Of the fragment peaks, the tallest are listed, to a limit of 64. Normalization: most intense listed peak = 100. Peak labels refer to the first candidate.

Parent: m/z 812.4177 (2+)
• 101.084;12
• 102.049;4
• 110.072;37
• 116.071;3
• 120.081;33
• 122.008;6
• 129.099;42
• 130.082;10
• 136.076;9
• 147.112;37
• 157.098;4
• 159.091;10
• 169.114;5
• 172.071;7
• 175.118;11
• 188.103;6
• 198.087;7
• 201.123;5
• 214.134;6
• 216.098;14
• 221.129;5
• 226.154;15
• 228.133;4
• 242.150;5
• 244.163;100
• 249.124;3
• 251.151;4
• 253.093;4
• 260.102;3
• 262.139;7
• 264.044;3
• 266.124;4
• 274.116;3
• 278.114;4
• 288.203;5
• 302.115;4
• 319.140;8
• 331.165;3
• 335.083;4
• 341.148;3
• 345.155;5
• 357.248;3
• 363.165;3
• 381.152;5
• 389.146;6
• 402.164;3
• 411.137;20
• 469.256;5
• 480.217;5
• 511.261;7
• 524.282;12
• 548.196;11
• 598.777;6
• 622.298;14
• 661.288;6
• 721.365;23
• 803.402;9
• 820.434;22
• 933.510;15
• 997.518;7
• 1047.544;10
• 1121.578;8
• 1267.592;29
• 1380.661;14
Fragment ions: 110.07 is Imm-H; 147.11 is y1; 226.15 is y2-H2O; 228.13 is internal QV; 242.15 is b2; 244.16 is y2; 253.09 is internal DH; 266.12 is internal HQ; 335.08 is internal NC[Methylthio]A; 357.25 is y3; 381.15 is internal QDH; 480.22 is internal DHQV; 524.28 is b9++; 598.78 is b10++; 622.30 is b5; 721.37 is b6; 803.40 is precursor-H2O++; 820.43 is b7; 933.51 is b8; 1047.54 is b9; 1267.59 is b11; 1380.66 is b12
Leading candidate: IQDHQVVINC[Methylthio]AIPK, high
Modified residues: methylthio (MMTS) blocking on C10
Precursor error: -4.0 ppm
Share of listed intensity explained: 54%
Bonds covered: 10 of 13
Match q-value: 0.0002
Observed mass: 1622.821 Da
Order taken from the database: I1-Q2, D3-Q5

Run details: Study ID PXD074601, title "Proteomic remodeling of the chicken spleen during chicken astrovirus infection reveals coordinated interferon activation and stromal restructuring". The sample comes from Gallus gallus. Experimental condition: strain: specific-pathogen-free White Leghorn; material: spleen; time: 4 days post-infection. Digestion protease: trypsin. Instrument | Q Exactive.